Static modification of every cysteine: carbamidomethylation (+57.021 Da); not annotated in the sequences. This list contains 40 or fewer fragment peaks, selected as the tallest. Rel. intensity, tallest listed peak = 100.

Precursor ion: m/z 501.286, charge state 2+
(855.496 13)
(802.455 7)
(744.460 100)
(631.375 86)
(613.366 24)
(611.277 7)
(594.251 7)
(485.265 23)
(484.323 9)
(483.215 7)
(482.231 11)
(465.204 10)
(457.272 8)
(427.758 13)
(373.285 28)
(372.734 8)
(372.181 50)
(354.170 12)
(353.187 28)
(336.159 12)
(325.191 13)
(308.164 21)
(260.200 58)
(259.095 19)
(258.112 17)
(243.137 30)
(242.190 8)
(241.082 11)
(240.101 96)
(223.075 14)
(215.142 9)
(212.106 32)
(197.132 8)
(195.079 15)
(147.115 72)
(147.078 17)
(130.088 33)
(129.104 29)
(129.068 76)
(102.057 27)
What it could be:
1) EQLEEIIK, 0.99
Calculated monoisotopic mass: 1000.5441 Da | Bonds covered: 5 of 7 | Protein's organism: Carnobacterium divergens
Peak identities: a(1) at 102.057, y(1)-18 at 129.104, y(1)-17 at 130.088, y(1) at 147.115, int. LE-28 at 215.142, b(2)-18 at 240.101, b(2)-17 at 241.082, y(2)-18 at 242.190, int. LE at 243.137, b(2) at 258.112, int. EE at 259.095, y(2) at 260.200, b(3)-18 at 353.187, b(3)-17 at 354.170, int. LEE at 372.181, y(6)^2 at 372.734, y(3) at 373.285, y(7)-18^2 at 427.758, b(4)-18 at 482.231, b(4)-17 at 483.215, y(4)-18 at 484.323, int. LEEI at 485.265, b(5)-18 at 611.277, y(5)-18 at 613.366, y(5) at 631.375, y(6) at 744.460, y(7)-17 at 855.496

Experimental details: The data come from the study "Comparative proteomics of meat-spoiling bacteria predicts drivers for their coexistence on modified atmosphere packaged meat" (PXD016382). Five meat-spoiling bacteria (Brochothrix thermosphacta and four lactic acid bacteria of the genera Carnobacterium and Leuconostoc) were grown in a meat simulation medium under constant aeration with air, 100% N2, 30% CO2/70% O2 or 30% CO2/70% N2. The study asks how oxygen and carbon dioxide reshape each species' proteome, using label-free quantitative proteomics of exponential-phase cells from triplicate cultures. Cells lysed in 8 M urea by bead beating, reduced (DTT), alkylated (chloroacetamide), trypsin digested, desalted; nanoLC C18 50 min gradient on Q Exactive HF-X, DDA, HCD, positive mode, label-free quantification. Sample details: material: bacterial cells; medium: meat simulation medium; time: exponential growth phase. Proteolysis: trypsin. Spectra were acquired by HCD fragmentation; the instrument was Q Exactive HF-X.